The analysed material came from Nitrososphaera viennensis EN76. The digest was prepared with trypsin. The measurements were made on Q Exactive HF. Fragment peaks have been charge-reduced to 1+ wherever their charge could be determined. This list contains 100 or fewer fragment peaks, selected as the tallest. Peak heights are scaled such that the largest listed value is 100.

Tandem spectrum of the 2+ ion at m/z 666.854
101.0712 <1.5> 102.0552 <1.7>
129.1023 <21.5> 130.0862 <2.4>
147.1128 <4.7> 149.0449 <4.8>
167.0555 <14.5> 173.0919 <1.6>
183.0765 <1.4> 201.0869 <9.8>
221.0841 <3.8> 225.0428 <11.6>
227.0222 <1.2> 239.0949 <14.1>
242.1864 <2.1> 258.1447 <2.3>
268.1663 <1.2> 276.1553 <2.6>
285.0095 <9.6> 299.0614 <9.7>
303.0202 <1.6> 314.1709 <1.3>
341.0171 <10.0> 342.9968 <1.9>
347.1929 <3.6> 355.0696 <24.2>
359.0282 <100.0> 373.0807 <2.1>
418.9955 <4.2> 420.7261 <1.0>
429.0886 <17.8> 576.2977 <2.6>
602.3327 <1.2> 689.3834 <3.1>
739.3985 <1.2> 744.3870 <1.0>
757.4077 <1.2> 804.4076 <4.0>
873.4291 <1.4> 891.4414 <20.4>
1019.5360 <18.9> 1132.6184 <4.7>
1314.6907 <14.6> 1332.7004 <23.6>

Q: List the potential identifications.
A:
#1 EAIKSDITQAEK [99%]

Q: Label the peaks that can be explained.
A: precursor (1332.7004) | y1-H2O (129.1023) | y8 (891.4414) | y9 (1019.5360) | b2 (201.0869) | y1 (147.1128) | y10 (1132.6184) | y7 (804.4076) | y3 (347.1929) | y6 (689.3834) | y5 (576.2977) | y2 (276.1553) | y1-NH3 (130.0862) | y2-H2O (258.1447) | a1 (102.0552) | a2 (173.0919) | imm. Q (101.0712) | b2-H2O (183.0765) | y8-H2O (873.4291) | b3 (314.1709) | y11^2+ (602.3327) | b7 (757.4077) | b7-H2O (739.3985) | b8-H2O^2+ (420.7261)